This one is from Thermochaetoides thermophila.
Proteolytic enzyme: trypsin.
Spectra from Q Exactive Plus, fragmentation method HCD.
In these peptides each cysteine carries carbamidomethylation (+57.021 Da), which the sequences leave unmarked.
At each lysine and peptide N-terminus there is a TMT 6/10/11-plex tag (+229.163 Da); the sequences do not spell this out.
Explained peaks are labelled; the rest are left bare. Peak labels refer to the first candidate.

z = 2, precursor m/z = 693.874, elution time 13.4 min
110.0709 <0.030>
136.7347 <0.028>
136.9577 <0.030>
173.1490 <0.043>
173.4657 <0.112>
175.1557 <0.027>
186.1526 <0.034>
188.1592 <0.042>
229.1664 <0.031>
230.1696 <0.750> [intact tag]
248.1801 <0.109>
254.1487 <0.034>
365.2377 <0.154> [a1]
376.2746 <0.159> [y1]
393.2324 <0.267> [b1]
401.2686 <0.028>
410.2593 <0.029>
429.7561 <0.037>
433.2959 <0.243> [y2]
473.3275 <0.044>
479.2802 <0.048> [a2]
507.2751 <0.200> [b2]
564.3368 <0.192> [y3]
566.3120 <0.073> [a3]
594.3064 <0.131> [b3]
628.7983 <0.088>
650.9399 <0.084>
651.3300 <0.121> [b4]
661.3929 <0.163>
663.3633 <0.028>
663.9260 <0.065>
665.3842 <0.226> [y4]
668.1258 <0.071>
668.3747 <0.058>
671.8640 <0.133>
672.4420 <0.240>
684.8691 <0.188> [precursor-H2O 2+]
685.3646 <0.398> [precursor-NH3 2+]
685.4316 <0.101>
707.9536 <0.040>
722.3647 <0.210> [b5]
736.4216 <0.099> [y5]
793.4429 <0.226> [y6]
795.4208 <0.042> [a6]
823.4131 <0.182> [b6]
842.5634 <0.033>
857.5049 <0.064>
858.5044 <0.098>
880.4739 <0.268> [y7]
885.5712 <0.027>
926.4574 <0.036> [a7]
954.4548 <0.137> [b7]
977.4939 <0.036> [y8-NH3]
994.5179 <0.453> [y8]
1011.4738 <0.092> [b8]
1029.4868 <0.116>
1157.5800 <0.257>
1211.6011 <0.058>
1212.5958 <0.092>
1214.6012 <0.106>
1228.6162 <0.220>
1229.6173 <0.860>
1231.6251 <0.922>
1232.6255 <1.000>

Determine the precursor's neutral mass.
A neutral mass of 1385.733 Da follows from (m/z − 1.00728) × 2.

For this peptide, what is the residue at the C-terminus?
Lysine, symbol K.

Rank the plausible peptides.
YNSGATMGK, secure, 99%

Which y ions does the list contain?
y1, y2, y3, y4, y5, y6, y7 and y8.